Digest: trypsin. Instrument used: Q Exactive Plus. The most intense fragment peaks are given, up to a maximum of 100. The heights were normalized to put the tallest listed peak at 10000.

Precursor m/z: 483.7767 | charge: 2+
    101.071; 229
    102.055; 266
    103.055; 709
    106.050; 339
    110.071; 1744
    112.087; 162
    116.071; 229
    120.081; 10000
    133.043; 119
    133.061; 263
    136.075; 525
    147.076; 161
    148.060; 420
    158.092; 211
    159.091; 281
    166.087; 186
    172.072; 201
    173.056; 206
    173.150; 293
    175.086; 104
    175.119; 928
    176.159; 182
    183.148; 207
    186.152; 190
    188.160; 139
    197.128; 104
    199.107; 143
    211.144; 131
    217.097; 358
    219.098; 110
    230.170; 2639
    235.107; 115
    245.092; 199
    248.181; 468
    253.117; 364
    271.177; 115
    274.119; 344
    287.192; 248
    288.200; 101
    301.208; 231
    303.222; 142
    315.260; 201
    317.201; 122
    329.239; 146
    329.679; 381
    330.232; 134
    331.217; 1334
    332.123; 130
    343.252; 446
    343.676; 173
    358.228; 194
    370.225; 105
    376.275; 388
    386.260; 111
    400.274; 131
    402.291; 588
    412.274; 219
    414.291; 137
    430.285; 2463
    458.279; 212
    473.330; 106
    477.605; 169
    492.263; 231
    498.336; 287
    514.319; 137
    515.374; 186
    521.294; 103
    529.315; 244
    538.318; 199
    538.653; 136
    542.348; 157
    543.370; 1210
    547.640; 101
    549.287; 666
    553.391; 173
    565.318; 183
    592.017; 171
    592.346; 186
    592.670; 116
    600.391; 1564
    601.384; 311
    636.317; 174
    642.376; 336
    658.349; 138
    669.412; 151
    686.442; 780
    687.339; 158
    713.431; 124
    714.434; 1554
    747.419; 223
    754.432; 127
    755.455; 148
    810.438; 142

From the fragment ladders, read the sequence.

Converting the precursor at m/z 483.7767 (2+) to neutral mass gives 965.539 Da.

The b series is read from the N-terminus and starts from a proton (1.007):
b1 331.217: +330.210 = T with the terminal +229.16
b2 430.285: +99.068 = V
b3 543.370: +113.085 = L/I
b4 600.391: +57.021 = G
b5 714.434: +114.043 = N
Interval from the last b ion to the full peptide (MH+ less H2O): 234.10 = a gap that fits A + Y, or F + S, or H + P (order open)

So far the sequence reads [TMT6plex]-TVLGN[234.10 Da], with masses in place of the unread parts. Each L may be isoleucine.

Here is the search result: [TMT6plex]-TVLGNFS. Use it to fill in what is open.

234.10 = FS (calculated 234.100)
Its calculated mass is 965.538 Da, and the precursor gives 965.539.

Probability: 0.95
Matched peaks:
120.081: imm F
230.170: tag ion
430.285: b2
600.391: b4
714.434: b5
331.217: b1
543.370: b3
686.442: a5
402.291: a2
253.117: y2
106.050: y1
412.274: b2-H2O
172.072: internal GN
515.374: a3
303.222: a1
235.107: y2-H2O